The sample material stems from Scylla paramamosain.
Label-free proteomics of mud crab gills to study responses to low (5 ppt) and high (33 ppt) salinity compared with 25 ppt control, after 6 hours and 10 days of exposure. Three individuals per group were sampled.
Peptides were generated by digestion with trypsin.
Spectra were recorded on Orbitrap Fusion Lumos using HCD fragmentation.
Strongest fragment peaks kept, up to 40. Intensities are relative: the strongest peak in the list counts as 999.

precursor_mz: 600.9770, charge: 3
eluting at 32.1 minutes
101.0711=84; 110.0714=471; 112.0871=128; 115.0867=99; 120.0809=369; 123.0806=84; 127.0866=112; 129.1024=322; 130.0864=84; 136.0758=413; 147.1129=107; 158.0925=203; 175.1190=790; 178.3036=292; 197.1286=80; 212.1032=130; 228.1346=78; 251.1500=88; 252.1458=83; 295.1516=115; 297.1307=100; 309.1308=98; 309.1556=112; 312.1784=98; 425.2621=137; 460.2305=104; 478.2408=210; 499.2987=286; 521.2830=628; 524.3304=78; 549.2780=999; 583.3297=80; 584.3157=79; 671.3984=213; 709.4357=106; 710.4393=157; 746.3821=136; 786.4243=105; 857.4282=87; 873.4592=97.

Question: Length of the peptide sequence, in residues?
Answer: Peptide length = 16 residues.

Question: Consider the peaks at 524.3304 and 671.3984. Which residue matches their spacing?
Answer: Measured gap 147.0680 versus residue mass 147.0684: a match to phenylalanine (F).

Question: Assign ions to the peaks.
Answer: y1 +R 175.1190 | y2 +H 312.1784 | y3 +I 425.2621 | y4 +V 524.3304 | y5 +F 671.3984 | y6 +D 786.4243 | y7 +S 873.4592 | b4 478.2408 | b5 +A 549.2780 | b8 +PPN 857.4282 | y1-NH3 158.0925 | y2-NH3 295.1516 | b4-H2O 460.2305 | a5 521.2830 | PN internal 212.1032 | IH internal 251.1500 | PPN internal 309.1556 | immonium H 110.0714 | immonium R-NH3 112.0871 | immonium F 120.0809

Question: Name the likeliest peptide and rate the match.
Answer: RFSSAPPNASDFVIHR
Assignment confidence: 0.99

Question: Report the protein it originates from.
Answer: 2-oxoglutarate dehydrogenase, mitochondrial (O3P69_000035, A0AAW0UVD4), residues 618 to 633.

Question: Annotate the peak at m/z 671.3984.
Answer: m/z 671.3984 is assigned as y5, that is, the last 5 residues (FVIHR), charge 1+.

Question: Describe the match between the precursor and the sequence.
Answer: The m/z should be 600.9762 in theory, so the error is +1.4 ppm.

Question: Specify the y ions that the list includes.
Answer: y1, y2, y3, y4, y5, y6 and y7.